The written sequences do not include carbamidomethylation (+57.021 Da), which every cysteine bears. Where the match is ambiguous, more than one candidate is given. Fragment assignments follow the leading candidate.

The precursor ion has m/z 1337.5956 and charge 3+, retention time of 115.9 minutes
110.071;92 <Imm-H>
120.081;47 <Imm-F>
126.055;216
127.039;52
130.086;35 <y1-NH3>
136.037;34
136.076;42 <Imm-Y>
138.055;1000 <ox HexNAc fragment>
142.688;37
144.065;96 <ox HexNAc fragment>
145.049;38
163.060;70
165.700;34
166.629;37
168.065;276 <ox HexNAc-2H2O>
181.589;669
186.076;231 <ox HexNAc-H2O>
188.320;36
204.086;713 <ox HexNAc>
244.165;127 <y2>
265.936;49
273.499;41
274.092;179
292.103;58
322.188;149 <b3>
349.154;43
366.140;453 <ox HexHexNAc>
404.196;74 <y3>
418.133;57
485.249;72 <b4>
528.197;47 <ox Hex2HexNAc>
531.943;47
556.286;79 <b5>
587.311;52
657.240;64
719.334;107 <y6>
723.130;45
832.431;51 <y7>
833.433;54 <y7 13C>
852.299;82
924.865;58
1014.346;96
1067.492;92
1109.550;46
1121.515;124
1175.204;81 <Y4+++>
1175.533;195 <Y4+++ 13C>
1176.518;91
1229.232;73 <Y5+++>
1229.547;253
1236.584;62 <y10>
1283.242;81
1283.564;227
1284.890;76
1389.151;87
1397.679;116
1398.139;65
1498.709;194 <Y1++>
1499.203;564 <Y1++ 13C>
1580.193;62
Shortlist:
  AIHYALNCCGLAGGVEQFISDICPK plus an N-glycan near 1216 Da; its composition is open, taking the precursor as the M+1 isotope peak [90%]
Neutral mass: 4009.765 Da

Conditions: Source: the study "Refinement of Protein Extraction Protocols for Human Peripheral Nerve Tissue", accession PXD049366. In terms of species, the sample is from Homo sapiens. Experimental condition: material: sural nerve tissue, fresh frozen; extract: RIPA buffer, Bullet Blender. Protease used: trypsin. Instrument: Orbitrap Eclipse, HCD.